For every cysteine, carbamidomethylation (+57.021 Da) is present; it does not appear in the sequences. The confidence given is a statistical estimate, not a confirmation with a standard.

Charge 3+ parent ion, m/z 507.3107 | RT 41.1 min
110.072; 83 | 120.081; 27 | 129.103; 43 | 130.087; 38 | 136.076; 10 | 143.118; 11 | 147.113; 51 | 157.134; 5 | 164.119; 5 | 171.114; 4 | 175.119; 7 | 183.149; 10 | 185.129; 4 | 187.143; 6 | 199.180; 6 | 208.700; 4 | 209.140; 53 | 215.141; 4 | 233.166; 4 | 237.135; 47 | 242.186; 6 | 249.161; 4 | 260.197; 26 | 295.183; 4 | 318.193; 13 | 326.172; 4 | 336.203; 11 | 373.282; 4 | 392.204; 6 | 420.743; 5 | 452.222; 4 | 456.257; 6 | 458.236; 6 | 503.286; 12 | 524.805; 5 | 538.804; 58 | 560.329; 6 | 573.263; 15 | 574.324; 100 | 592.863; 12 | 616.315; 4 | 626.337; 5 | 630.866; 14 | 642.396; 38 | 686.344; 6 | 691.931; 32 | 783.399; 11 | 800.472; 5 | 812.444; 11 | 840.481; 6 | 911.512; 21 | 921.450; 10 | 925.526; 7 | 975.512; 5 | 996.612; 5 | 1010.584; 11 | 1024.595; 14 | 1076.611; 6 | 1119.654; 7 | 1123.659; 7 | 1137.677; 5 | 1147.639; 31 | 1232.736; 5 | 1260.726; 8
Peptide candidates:
#1 HVVPRPATFAALLK, 99%
Order not shown by the fragments: P4-R5, P6-F9
Fragment ions:
- immonium H, 110.072
- immonium F, 120.081
- y1-H2O, 129.103
- y1-NH3, 130.087
- y1, 147.113
- int(AL-CO), 157.134
- int(AL), 185.129
- y3++, 187.143
- a2, 209.140
- b2, 237.135
- y2-H2O, 242.186
- y2, 260.197
- b5++, 295.183
- b3-H2O, 318.193
- b3, 336.203
- y3, 373.282
- b8-H2O++, 420.743
- b9++, 503.286
- b10++, 538.804
- b11++, 574.324
- y11++, 592.863
- b12++, 630.866
- y12++, 642.396
- y13++, 691.931
- b8-H2O, 840.481
- b10, 1076.611
- b11, 1147.639
- a12, 1232.736
- b12, 1260.726

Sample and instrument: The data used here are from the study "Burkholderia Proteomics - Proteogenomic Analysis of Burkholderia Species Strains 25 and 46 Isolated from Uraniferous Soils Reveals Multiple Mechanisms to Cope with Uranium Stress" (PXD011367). The biological source of the sample is Burkholderia sp. H5.7(2011). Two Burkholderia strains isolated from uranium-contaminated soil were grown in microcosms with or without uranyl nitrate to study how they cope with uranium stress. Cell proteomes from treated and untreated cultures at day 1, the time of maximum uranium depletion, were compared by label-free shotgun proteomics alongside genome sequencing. Proteins were subjected to digestion with trypsin. The instrument used was Q Exactive.